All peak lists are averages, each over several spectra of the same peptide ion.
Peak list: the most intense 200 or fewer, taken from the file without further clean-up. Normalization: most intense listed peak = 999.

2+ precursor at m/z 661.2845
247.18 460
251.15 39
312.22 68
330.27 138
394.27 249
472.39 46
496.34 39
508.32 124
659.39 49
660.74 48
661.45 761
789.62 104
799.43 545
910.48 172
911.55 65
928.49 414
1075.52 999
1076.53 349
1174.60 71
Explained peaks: 247.18 b2 | 312.22 y5-H2O^2 | 394.27 b3 | 508.32 y4-H2O | 799.43 y7 | 910.48 y8-H2O | 911.55 y8-H2O 13C | 928.49 y8 | 1075.52 y9 | 1076.53 y9 13C | 1174.60 y10
Rank 1: M(ox)VFESADEYSK
Conf.: 90%
Modifications: oxidation on M1 | Cleavages seen: 4 of 10 | Order not shown by the fragments: S5-K11

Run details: The specimen is from Zea mays. MS2 fragmentation method: HCD. Fragments were measured at unit resolution, so match them within 0.5 m/z.